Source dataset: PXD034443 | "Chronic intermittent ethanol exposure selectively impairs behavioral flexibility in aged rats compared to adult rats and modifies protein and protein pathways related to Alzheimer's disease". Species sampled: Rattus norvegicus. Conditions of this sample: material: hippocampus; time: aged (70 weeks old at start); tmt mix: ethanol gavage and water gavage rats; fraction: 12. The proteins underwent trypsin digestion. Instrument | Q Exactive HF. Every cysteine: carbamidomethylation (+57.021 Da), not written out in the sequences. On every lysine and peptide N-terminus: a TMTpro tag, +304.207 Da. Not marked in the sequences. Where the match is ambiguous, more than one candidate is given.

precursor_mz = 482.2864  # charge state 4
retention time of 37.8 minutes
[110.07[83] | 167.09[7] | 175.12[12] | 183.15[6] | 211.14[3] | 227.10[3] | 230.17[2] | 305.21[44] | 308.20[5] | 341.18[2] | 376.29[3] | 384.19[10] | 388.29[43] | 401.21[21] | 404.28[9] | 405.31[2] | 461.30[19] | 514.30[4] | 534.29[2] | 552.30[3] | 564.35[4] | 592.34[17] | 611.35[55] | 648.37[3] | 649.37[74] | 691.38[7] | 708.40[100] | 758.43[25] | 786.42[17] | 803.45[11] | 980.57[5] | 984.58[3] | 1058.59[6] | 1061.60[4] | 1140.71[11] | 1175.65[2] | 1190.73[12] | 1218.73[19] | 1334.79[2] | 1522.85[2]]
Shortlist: {"VGMGHKPPIPER": "99%"}
Monoisotopic mass: 1925.1166 Da
Mass error: -0.1 ppm
Share of listed intensity explained: 86%
Backbone bonds with an ion: 10 of 11
Taxon: Rattus norvegicus
Residues the ladder does not order: P10-E11
Identified fragments: y6 = 708.40 | imm. H = 110.07 | b4 = 649.37 | y5 = 611.35 | tag ion = 305.21 | a5 = 758.43 | y3 = 401.21 | b2 = 461.30 | b6 = 1218.73 | b5 = 786.42 | b3 = 592.34 | y1 = 175.12 | a6 = 1190.73 | y7 = 1140.71 | y3-17 = 384.19 | b1 = 404.28 | y6-17 = 691.38 | internal-PI-28 = 183.15 | internal-PPI = 308.20 | a3 = 564.35 | y4 = 514.30 | internal-PE = 227.10 | a1 = 376.29 | internal-PI = 211.14 | internal-PPIPE = 534.29 | y11 = 1522.85 | y9 = 1334.79